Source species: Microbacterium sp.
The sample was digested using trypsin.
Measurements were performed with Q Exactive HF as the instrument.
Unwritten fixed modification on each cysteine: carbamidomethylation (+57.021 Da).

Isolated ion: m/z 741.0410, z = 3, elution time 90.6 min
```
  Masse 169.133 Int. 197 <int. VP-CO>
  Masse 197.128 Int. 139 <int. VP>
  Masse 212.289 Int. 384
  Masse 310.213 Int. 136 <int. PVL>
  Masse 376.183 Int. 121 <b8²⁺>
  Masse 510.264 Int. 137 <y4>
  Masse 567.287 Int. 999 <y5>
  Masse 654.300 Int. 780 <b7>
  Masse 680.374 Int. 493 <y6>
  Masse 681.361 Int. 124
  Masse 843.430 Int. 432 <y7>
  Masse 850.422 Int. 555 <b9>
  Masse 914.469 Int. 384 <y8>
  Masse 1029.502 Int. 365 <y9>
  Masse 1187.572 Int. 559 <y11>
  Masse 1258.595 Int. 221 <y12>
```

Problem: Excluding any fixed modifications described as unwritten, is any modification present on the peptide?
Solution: Affirmative: oxidation on M2.

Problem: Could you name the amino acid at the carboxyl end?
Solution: Arginine, i.e. R.

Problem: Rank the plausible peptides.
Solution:
1) AM[+15.9949]HAAGVPVLAGTDAYIGSFTR (secure)